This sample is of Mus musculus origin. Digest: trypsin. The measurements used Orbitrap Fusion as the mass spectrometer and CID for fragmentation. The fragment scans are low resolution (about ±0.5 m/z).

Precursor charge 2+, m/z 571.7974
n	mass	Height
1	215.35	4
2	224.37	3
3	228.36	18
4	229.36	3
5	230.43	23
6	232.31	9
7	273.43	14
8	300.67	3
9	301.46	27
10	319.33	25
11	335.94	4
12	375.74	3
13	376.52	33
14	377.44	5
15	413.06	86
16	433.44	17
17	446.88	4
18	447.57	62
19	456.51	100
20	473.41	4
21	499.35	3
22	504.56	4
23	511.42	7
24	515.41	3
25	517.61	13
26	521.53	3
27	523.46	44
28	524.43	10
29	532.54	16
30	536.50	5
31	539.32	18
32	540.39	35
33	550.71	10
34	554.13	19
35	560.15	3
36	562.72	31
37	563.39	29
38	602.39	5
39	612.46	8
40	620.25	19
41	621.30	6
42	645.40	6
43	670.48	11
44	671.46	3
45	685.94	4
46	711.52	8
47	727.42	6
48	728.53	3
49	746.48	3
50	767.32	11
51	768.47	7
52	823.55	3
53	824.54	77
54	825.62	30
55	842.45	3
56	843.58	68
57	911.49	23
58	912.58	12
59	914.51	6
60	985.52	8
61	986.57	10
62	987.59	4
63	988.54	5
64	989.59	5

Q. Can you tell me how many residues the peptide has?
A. A total of 8 residues.

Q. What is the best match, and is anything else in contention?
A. AC[Carbamidomethyl]SPGFFK[TMT6plex]
How sure: 0.99

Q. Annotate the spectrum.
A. 232.31 -> b2; 319.33 -> b3; 376.52 -> y1; 377.44 -> y1 isotope; 413.06 -> y5++; 456.51 -> y6++; 473.41 -> b5; 523.46 -> y2; 524.43 -> y2 isotope; 536.50 -> y7++; 562.72 -> prec-H2O++; 602.39 -> b6-H2O; 620.25 -> b6; 621.30 -> b6 isotope; 670.48 -> y3; 671.46 -> y3 isotope; 727.42 -> y4; 728.53 -> y4 isotope; 767.32 -> b7; 768.47 -> b7 isotope; 824.54 -> y5; 825.62 -> y5 isotope; 911.49 -> y6; 912.58 -> y6 isotope

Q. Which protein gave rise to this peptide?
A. Ephrin type-A receptor 2 (Epha2, Q03145), residues 276 to 283.

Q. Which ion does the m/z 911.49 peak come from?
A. mz=911.49; ion=y6; description=the last 6 residues (SPGFFK), charge 1+